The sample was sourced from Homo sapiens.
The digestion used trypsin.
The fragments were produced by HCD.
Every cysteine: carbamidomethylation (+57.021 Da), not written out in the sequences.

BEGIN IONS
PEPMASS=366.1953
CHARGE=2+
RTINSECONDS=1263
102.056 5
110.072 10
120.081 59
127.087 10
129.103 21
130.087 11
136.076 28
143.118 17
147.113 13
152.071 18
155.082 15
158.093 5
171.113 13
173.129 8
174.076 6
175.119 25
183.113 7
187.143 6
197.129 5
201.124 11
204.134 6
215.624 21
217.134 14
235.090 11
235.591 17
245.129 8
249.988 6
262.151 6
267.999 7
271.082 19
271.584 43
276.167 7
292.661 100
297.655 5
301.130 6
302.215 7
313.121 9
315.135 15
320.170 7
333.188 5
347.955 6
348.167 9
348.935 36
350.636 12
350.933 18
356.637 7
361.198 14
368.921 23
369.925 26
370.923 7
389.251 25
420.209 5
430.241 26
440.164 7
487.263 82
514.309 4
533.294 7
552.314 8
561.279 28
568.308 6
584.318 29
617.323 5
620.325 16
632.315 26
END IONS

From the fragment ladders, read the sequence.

The precursor has m/z 366.1953 and charge 2+, which gives a neutral mass of 730.376 Da.

The y series goes from the C-terminus, and its starting value is water plus a proton (19.018):
y1 175.119: +156.101 = R
y2 262.151: +87.032 = S
y3 333.188: +71.037 = A
y4 430.241: +97.053 = P
y5 487.263: +57.022 = G
y6 584.318: +97.055 = P
Last y ion to MH+: 147.07 = F

Answer: the peptide is FPGPASR, with calculated mass 730.376 Da.

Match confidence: very high
Peak labels: y6(2+) 292.66, y5 487.26, immonium F 120.08, y6 584.32, y4 430.24, y1 175.12, y4(2+) 215.62, a2 217.13, b2 245.13, y2 262.15, y3 333.19, y1-17 158.09